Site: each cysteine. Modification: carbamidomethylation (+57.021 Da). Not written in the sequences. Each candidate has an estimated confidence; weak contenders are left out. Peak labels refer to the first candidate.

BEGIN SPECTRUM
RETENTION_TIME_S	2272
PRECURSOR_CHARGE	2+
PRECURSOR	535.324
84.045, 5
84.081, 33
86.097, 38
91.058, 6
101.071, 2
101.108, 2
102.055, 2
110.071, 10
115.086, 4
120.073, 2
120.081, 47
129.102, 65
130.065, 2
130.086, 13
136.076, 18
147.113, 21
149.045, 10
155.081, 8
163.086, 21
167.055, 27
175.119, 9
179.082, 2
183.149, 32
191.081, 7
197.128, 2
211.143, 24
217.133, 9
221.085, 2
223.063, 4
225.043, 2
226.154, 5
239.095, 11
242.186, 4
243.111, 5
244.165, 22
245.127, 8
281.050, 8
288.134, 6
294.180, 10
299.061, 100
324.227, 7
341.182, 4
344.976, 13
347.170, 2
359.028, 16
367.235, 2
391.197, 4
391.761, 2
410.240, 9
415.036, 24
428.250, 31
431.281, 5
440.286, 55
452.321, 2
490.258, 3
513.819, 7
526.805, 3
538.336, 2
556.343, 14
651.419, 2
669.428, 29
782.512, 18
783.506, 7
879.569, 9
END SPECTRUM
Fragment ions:
147.113 y1 +K
244.165 y2 +P
428.250 y4 +PS
556.343 y5 +K
669.428 y6 +L
782.512 y7 +L
391.761 y7²⁺
879.569 y8 +P
440.286 y8²⁺
191.081 b1 +[+43.0058]-F
288.134 b2 +P
129.102 y1-H2O
130.086 y1-NH3
226.154 y2-H2O
410.240 y4-H2O
538.336 y5-H2O
651.419 y6-H2O
431.281 y8-H2O²⁺
163.086 a1
526.805 prec-NH3²⁺
183.149 internal PL-CO
211.143 internal PL
242.186 internal LK
324.227 internal PLL
452.321 internal PLLK
84.081 imm K-NH3
86.097 imm L/I
101.108 imm K
120.081 imm F
Best candidate: [+43.0058]-FPLLKPSPK
Confidence: very strong, 99%
Modified residues: carbamylation on the N-terminus
Elemental formula: C52H84N12O12
Explained intensity: 60%
Bond coverage: 7 of 8
Protein match: Isoleucine--tRNA ligase, mitochondrial (IARS2, Q9NSE4)
Protein positions: 273-281
Organism: Homo sapiens
Measured neutral mass: 1068.633 Da
Order taken from the database: P6-S7

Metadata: This one is from Homo sapiens. Sample details: material: lung tissue; clinical group: lung squamous cell carcinoma tumor; method: label-free LC-MS/MS, Q Exactive, basic reversed-phase fractionation; fraction: bRPLC fraction 11. Proteins were cut into peptides with trypsin. MS/MS fragmentation: HCD.